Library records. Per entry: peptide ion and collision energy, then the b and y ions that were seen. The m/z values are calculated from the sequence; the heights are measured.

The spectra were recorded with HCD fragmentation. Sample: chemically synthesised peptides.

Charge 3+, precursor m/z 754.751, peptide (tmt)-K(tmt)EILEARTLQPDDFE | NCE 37
<pre>
[148.060] 474 "y_1+"
[294.218] 182 "b_1++"
[295.129] 363 "y_2+"
[358.739] 999 "b_2++"
[410.156] 20 "y_3+"
[415.281] 464 "b_3++"
[471.823] 252 "b_4++"
[536.344] 393 "b_5++"
[571.863] 161 "b_6++"
[587.428] 141 "b_1+"
[622.235] 232 "y_5+"
[649.913] 131 "b_7++"
[700.437] 91 "b_8++"
[716.471] 131 "b_2+"
[756.979] 202 "b_9++"
[821.009] 383 "b_10++"
[829.555] 71 "b_3+"
[927.048] 121 "b_12++"
[942.639] 50 "b_4+"
[984.562] 373 "b_13++"
[1071.681] 101 "b_5+"
[1191.564] 81 "y_10+"
[1320.607] 61 "y_11+"
[1433.691] 40 "y_12+"
</pre>

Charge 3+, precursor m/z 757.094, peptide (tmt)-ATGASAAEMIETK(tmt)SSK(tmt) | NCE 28
<pre>
[301.207] 789 "b_1+"
[376.276] 579 "y_1+"
[402.255] 276 "b_2+"
[454.302] 223 "y_4++"
[459.276] 250 "b_3+"
[463.308] 408 "y_2+"
[504.826] 986 "y_5++"
[530.314] 421 "b_4+"
[550.340] 736 "y_3+"
[569.348] 460 "y_6++"
[617.346] 421 "b_5+"
[625.890] 263 "y_7++"
[688.383] 592 "b_6+"
[691.410] 460 "y_8++"
[755.931] 210 "y_9++"
[759.420] 486 "b_7+"
[791.450] 302 "y_10++"
[826.968] 276 "y_11++"
[860.471] 460 "b_13++"
[870.484] 355 "y_12++"
[888.462] 999 "b_8+"
[903.987] 184 "b_14++"
[906.003] 131 "y_13++"
[907.598] 289 "y_4+"
[934.514] 486 "y_14++"
[947.503] 158 "b_15++"
[985.037] 683 "y_15++"
[1008.645] 473 "y_5+"
[1019.503] 631 "b_9+"
[1132.587] 302 "b_10+"
[1137.688] 579 "y_6+"
[1250.772] 237 "y_7+"
[1261.630] 315 "b_11+"
[1362.677] 66 "b_12+"
[1381.812] 184 "y_8+"
[1510.855] 105 "y_9+"
[1581.892] 105 "y_10+"
[1652.929] 66 "y_11+"
[1739.961] 53 "y_12+"
</pre>

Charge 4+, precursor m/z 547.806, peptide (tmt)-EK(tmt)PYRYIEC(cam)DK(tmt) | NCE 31
<pre>
[326.170] 118 "y_3++"
[358.739] 576 "b_2++"
[376.276] 705 "y_1+"
[378.234] 282 "b_5+++"
[390.692] 47 "y_4++"
[488.797] 118 "b_4++"
[491.303] 470 "y_2+"
[513.297] 811 "b_8+++"
[566.641] 153 "b_9+++"
[604.983] 999 "b_10+++"
[610.671] 376 "y_10+++"
[651.333] 928 "y_3+"
[736.874] 400 "y_9++"
[769.443] 94 "b_8++"
[780.376] 494 "y_4+"
[906.971] 176 "b_10++"
[1056.523] 106 "y_6+"
</pre>

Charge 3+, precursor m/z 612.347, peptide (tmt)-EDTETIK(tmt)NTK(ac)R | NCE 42
<pre>
[175.119] 999 "y_1+"
[345.224] 140 "y_2+"
[359.213] 310 "b_1+"
[446.272] 140 "y_3+"
[459.290] 110 "y_5++"
[474.240] 849 "b_2+"
[515.832] 100 "y_6++"
[560.315] 210 "y_4+"
[566.356] 340 "y_7++"
[575.287] 230 "b_3+"
[630.877] 100 "y_8++"
[638.363] 470 "b_7++"
[681.401] 789 "y_9++"
[695.385] 310 "b_8++"
[704.330] 430 "b_4+"
[738.915] 250 "y_10++"
[745.909] 240 "b_9++"
[805.378] 390 "b_5+"
[830.962] 480 "b_10++"
[917.573] 120 "y_5+"
[918.462] 140 "b_6+"
[1030.657] 40 "y_6+"
[1131.705] 40 "y_7+"
</pre>

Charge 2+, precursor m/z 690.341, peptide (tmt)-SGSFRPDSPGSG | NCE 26
<pre>
[317.146] 80 "y_4+"
[317.202] 30 "b_1+"
[404.178] 70 "y_5+"
[461.256] 10 "b_3+"
[488.756] 999 "b_7++"
[532.272] 220 "b_8++"
[580.799] 10 "b_9++"
[608.324] 20 "b_4+"
[609.309] 30 "b_10++"
[616.257] 60 "y_7+"
[652.825] 110 "b_11++"
[764.425] 40 "b_5+"
[919.427] 10 "y_9+"
[976.505] 60 "b_7+"
[1063.480] 40 "y_11+"
</pre>

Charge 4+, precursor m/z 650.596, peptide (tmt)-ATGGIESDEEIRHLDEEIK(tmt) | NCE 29
<pre>
[245.184] 20 "y_2++"
[376.276] 639 "y_1+"
[402.255] 30 "b_2+"
[459.276] 80 "b_3+"
[461.272] 20 "y_9+++"
[489.360] 430 "y_2+"
[504.286] 20 "y_10+++"
[516.298] 999 "b_4+"
[542.276] 50 "b_13+++"
[547.300] 50 "y_11+++"
[556.811] 40 "y_7++"
[579.970] 40 "b_14+++"
[585.642] 70 "y_12+++"
[614.653] 140 "y_13+++"
[618.313] 290 "b_15+++"
[618.402] 170 "y_3+"
[629.382] 859 "b_5+"
[634.862] 150 "y_8++"
[657.667] 80 "y_14+++"
[661.327] 180 "b_16+++"
[691.404] 240 "y_9++"
[704.341] 300 "b_17+++"
[742.036] 30 "b_18+++"
[744.381] 190 "b_12++"
[747.445] 360 "y_4+"
[755.925] 260 "y_10++"
[758.425] 340 "b_6+"
[812.910] 270 "b_13++"
[820.446] 340 "y_11++"
[845.457] 70 "b_7+"
[862.472] 250 "y_5+"
[869.452] 80 "b_14++"
[877.960] 350 "y_12++"
[921.476] 659 "y_13++"
[926.966] 90 "b_15++"
[960.484] 150 "b_8+"
[975.556] 30 "y_6+"
[985.997] 260 "y_14++"
[991.487] 60 "b_16++"
[1056.008] 90 "b_17++"
[1089.526] 40 "b_9+"
[1112.615] 30 "y_7+"
[1218.569] 50 "b_10+"
</pre>

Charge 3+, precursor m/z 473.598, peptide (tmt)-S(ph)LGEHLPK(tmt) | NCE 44
<pre>
[237.168] 100 "y_2++"
[376.276] 460 "y_1+"
[397.169] 90 "b_1+"
[417.191] 50 "b_5++"
[473.328] 999 "y_2+"
[510.253] 10 "b_2+"
[567.274] 70 "b_3+"
[586.413] 20 "y_3+"
[696.317] 170 "b_4+"
</pre>

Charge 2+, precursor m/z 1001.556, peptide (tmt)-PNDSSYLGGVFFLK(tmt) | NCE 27
<pre>
[376.276] 420 "y_1+"
[441.266] 40 "b_2+"
[489.360] 210 "y_2+"
[556.293] 999 "b_3+"
[636.428] 150 "y_3+"
[643.325] 80 "b_4+"
[730.357] 70 "b_5+"
[783.497] 150 "y_4+"
[882.565] 30 "y_5+"
[893.420] 120 "b_6+"
[939.586] 50 "y_6+"
[996.608] 200 "y_7+"
[1006.504] 140 "b_7+"
[1063.526] 50 "b_8+"
[1109.692] 50 "y_8+"
[1120.547] 60 "b_9+"
[1219.616] 90 "b_10+"
[1366.684] 50 "b_11+"
[1446.819] 170 "y_11+"
[1513.752] 20 "b_12+"
[1626.837] 30 "b_13+"
</pre>

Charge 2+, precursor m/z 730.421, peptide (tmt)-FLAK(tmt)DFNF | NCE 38
<pre>
[280.129] 20 "y_2+"
[377.239] 430 "b_1+"
[459.812] 100 "b_4++"
[490.323] 280 "b_2+"
[517.326] 999 "b_5++"
[561.360] 200 "b_3+"
[590.860] 120 "b_6++"
[647.882] 260 "b_7++"
[899.482] 90 "y_5+"
[970.520] 120 "y_6+"
[1033.645] 20 "b_5+"
[1083.604] 150 "y_7+"
</pre>

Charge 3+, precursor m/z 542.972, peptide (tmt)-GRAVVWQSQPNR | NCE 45
<pre>
[175.119] 999 "y_1+"
[193.611] 34 "y_3++"
[222.150] 545 "b_2++"
[257.669] 204 "b_3++"
[287.192] 91 "b_1+"
[289.162] 79 "y_2+"
[307.203] 193 "b_4++"
[356.737] 250 "b_5++"
[386.215] 647 "y_3+"
[443.293] 79 "b_2+"
[449.777] 329 "b_6++"
[513.806] 511 "b_7++"
[557.322] 216 "b_8++"
[601.305] 613 "y_5+"
[613.398] 170 "b_4+"
[621.351] 91 "b_9++"
[712.467] 227 "b_5+"
[726.899] 57 "b_11++"
[729.364] 443 "y_6+"
[915.443] 397 "y_7+"
[1014.512] 193 "y_8+"
[1026.605] 34 "b_7+"
[1113.580] 91 "y_9+"
[1184.617] 79 "y_10+"
</pre>

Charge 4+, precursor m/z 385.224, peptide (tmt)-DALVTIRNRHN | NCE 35
<pre>
[133.061] 10 "y_1+"
[270.120] 70 "y_2+"
[337.193] 10 "y_8+++"
[345.197] 609 "b_1+"
[348.686] 20 "y_5++"
[405.228] 70 "y_6++"
[416.234] 999 "b_2+"
[426.221] 20 "y_3+"
[455.752] 789 "y_7++"
[505.286] 659 "y_8++"
[529.318] 380 "b_3+"
[540.264] 50 "y_4+"
[561.828] 40 "y_9++"
</pre>